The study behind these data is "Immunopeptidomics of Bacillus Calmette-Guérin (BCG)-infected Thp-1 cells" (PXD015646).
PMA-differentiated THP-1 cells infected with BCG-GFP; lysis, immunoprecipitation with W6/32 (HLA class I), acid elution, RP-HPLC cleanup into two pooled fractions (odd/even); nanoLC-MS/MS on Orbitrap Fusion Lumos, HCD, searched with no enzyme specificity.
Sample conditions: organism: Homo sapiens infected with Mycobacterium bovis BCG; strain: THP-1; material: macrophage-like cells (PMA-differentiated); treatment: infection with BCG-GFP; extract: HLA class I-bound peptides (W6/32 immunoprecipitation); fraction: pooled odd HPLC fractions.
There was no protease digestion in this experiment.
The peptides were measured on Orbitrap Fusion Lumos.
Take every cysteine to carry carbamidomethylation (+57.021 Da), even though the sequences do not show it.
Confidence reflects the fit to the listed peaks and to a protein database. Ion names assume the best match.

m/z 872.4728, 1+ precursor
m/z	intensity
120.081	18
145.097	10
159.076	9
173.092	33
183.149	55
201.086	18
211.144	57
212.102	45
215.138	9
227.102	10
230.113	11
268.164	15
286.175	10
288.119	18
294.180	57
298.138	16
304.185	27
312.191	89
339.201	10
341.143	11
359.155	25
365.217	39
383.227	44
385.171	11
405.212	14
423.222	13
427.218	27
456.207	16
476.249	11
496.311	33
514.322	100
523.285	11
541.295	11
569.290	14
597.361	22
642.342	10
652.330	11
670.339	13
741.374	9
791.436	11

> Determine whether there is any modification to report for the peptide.
No reportable modification.

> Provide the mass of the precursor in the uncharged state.
Neutral mass: 871.466 Da; formula: (m/z − 1.00728) × 1.

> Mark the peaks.
304.185	y3
514.322	y5
159.076	b2
230.113	b3
359.155	b4
456.207	b5
569.290	b6
670.339	b7
741.374	b8
286.175	y3-H2O
496.311	y5-H2O
341.143	b4-H2O
652.330	b7-H2O
541.295	a6
642.342	a7
288.119	SAE internal
294.180	PLT-H2O internal
298.138	AEP internal
312.191	PLT internal
383.227	PLTA internal
385.171	SAEP internal

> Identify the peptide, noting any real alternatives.
ASAEPLTAL
Confidence: 0.99

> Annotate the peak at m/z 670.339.
The identity of the m/z 670.339 peak is b7: the first 7 residues (ASAEPLT), charge 1+.